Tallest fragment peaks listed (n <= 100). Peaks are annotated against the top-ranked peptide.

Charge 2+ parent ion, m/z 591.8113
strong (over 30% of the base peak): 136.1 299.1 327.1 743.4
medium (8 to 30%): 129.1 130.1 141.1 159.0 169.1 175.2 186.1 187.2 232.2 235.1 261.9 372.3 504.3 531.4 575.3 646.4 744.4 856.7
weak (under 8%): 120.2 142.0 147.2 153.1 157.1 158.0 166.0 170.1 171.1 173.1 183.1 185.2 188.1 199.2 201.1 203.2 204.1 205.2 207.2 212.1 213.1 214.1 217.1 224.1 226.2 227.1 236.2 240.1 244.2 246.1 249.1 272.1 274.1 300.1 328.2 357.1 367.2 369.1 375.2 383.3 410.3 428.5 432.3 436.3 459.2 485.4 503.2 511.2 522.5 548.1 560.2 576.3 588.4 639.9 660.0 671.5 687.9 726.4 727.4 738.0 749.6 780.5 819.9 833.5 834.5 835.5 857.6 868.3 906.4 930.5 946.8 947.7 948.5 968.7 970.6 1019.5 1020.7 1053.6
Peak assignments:
175.2,y_1
375.2,y_3
504.3,y_4
575.3,y_5
646.4,y_6
743.4,y_7
372.3,y_7²⁺
856.7,y_8
1019.5,y_9
327.1,b_2
299.1,a_2
576.3,y_5 iso1
744.4,y_7 iso1
857.6,y_8 iso1
1020.7,y_9 iso1
Proposed peptide: YYLPAAESLR
Confidence: confident
Competing matches: none close
Molecular formula: C55H83N13O16
Error: -0.0 ppm
Bonds covered: 8 of 9
Source protein: glycogen phosphorylase (MSMEG_4915, A0R1Y2)
Organism: Mycolicibacterium smegmatis
Observed mass: 1181.608 Da
Order not shown by the fragments: S8-L9

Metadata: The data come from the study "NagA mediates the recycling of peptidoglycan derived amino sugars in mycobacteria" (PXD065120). The specimen is from Mycolicibacterium smegmatis. Sample conditions: material: whole cells; medium: Middlebrook 7H9; time: mid-exponential phase (OD600 0.8); genotype: nagA deletion mutant. Digestion of the proteins employed trypsin. The peptides were measured on Orbitrap Fusion. Fragment tolerance: 0.5 m/z.